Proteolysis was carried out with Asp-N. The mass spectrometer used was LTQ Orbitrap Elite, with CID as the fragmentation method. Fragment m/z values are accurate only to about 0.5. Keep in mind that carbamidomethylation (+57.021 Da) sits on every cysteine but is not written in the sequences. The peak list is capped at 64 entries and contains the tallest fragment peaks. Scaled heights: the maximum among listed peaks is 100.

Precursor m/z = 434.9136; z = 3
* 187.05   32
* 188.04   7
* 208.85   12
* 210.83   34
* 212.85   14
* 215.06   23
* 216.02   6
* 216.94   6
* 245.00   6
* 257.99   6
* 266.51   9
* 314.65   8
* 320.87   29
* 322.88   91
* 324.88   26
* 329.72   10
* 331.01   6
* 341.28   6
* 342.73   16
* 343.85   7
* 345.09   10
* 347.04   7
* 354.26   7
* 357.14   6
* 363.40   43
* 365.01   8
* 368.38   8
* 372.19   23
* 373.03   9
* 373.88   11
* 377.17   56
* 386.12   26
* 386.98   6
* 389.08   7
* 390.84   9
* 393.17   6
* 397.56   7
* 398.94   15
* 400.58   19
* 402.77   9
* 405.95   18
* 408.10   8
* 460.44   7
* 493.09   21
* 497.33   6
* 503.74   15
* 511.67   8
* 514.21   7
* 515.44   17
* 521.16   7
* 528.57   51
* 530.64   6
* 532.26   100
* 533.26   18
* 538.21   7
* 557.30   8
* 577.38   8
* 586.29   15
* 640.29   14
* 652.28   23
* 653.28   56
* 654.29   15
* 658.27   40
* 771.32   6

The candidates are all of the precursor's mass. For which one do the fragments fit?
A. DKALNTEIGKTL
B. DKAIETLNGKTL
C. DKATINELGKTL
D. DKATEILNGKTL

Candidate B: DKAIETLNGKTL.

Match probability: 99%
Peak assignments: y5 at 532.26, y7++ at 373.88, b5 at 557.30, b6 at 658.27, b6++ at 329.72, b7 at 771.32, b7++ at 386.12, b11++ at 586.29, y5-H2O at 514.21, b6-H2O at 640.29, b6-H2O++ at 320.87, b7-H2O++ at 377.17, b11-H2O++ at 577.38, y2-H2O or b4++ at 215.06, y5 isotope at 533.26